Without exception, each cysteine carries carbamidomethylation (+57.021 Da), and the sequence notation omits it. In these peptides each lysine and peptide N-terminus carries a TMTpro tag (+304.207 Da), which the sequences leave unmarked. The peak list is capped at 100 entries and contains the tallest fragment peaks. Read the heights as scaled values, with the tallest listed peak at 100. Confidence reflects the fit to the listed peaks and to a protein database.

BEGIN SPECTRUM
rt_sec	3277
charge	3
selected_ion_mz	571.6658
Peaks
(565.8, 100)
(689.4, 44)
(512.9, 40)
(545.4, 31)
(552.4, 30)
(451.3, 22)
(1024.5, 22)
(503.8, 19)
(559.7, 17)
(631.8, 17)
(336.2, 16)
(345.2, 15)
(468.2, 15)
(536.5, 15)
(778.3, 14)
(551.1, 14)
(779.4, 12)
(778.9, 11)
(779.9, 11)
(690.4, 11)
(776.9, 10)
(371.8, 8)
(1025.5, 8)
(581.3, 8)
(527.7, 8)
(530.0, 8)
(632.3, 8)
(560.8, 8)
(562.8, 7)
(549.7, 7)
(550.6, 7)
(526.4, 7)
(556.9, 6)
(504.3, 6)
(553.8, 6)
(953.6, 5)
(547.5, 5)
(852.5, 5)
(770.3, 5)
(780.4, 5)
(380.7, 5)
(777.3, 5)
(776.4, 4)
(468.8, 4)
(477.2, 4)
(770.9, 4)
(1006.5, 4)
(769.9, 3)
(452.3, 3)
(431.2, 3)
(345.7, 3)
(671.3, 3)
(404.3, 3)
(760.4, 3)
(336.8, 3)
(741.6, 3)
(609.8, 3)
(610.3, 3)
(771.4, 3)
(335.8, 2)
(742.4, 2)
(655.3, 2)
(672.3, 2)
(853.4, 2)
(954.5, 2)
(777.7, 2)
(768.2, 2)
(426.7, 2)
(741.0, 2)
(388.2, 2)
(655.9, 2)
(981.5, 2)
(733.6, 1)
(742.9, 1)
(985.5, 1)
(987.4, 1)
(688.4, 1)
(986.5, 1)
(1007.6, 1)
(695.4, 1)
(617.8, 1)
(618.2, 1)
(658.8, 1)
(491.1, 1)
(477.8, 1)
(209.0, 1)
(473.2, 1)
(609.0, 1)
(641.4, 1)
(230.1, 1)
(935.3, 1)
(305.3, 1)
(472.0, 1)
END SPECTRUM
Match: VVADYTAHTK - firm
Chemical formula: C65[13C]14H127N15[15N]4O22
Calculated mass: 1711.9754 Da
Precursor error: +0.1 ppm
Explained intensity: 49%
Bond coverage: 5 of 9
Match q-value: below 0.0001
Species: Streptomyces formicae
Order taken from the database: V2-Y5, A7-H8
Peak labels:
- 565.8: parent-H2O+++
- 689.4: y3 or b4
- 512.9: y6++ or b7++
- 552.4: y2
- 451.3: y1
- 1024.5: y6 or b7
- 503.8: b7-H2O++ or y6-H2O++
- 631.8: b9++
- 345.2: y3++ or b4++
- 468.2: b6-H2O++
- 581.3: b8++
- 953.6: b6
- 852.5: b5
- 452.3: y1 iso1
- 404.3: b1
- 760.4: y4
- 655.3: y9++
- 853.4: b5 iso1
- 954.5: b6 iso1

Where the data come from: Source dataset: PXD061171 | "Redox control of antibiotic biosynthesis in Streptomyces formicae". The biological source of the sample is Streptomyces formicae. Recorded for this sample: material: whole-cell biomass; medium: SFM agar; time: 5 days growth. Digestion protease: trypsin. How were the spectra acquired? On Orbitrap Eclipse, using CID. Fragment m/z values are accurate only to about 0.5.